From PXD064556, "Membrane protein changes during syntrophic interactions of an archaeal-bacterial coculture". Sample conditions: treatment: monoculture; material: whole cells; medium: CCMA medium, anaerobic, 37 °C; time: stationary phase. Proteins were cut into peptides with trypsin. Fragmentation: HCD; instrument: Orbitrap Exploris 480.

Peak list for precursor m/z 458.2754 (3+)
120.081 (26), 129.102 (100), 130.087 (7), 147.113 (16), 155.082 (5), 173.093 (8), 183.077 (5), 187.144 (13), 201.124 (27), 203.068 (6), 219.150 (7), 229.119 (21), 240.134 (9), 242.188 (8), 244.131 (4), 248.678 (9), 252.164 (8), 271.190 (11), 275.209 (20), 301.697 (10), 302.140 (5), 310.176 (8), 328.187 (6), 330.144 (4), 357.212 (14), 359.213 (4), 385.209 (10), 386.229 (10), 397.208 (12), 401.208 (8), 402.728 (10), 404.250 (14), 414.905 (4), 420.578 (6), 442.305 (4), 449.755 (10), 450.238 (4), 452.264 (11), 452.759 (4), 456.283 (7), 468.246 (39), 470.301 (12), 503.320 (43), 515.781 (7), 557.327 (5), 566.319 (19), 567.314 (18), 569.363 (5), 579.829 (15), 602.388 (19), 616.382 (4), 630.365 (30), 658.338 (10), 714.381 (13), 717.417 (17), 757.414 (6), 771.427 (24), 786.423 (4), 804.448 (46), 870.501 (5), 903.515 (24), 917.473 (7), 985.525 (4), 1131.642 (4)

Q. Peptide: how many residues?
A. A total of 12 residues.

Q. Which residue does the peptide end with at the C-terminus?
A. Lysine, K.

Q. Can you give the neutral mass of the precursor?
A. 1371.804 Da [(m/z − 1.00728) × 3].

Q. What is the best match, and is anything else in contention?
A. IKDIVSDVVEKK
Probability: 99%

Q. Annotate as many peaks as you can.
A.
| m/z | ion |
|---|---|
| 129.102 | y1-18 |
| 804.448 | y7 |
| 503.320 | y4 |
| 630.365 | y11^2 |
| 201.124 | internal DI-28 |
| 903.515 | y8 |
| 771.427 | b7 |
| 229.119 | internal DI |
| 275.209 | y2 |
| 566.319 | y10^2 |
| 602.388 | y5 |
| 717.417 | y6 |
| 147.113 | y1 |
| 404.250 | y3 |
| 357.212 | b3 |
| 470.301 | b4 |
| 452.264 | y8^2 |
| 402.728 | y7^2 |
| 301.697 | y5^2 |
| 242.188 | b2 |
| 252.164 | y4^2 |
| 456.283 | internal KDIV |
| 130.087 | y1-17 |
| 203.068 | internal SD |
| 420.578 | y11^3 |
| 328.187 | internal DIV |
| 569.363 | b5 |
| 870.501 | b8 |
| 244.131 | internal KD |
| 442.305 | a4 |
| 1131.642 | y10 |
| 359.213 | y6^2 |
Probably mixed in: EAFVASYK [z=2] - y2 310.176, y3 397.208, y4 468.246, y5 567.314, y6 714.381